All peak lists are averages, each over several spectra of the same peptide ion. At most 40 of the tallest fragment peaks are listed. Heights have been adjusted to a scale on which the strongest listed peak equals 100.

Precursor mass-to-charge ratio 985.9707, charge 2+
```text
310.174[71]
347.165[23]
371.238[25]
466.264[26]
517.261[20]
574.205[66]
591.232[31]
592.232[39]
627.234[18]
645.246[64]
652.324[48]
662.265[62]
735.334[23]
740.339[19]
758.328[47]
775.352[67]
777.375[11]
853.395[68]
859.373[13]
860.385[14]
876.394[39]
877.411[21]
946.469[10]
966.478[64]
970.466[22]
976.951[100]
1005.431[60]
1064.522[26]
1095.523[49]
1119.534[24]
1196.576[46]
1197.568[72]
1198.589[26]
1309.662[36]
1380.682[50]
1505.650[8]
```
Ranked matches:
* QAFDEALTEINSGEGVYK	very strong, 99%
Theoretical neutral mass: 1969.9269 Da
Interpreted peaks: 310.174 -> y2; 347.165 -> b3; 466.264 -> y4; 574.205 -> b5-NH3; 591.232 -> b5; 645.246 -> b6-NH3; 652.324 -> y6; 662.265 -> b6; 758.328 -> b7-NH3; 775.352 -> b7; 853.395 -> y8; 859.373 -> b8-NH3; 860.385 -> b8-NH3 iso1; 876.394 -> b8; 877.411 -> y16-H2O^2; 966.478 -> y9; 976.951 -> parent-H2O^2; 1005.431 -> b9; 1095.523 -> y10; 1196.576 -> y11; 1309.662 -> y12; 1380.682 -> y13; 1505.650 -> b14

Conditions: The analysed material came from Zea mays. The data were collected using CID fragmentation.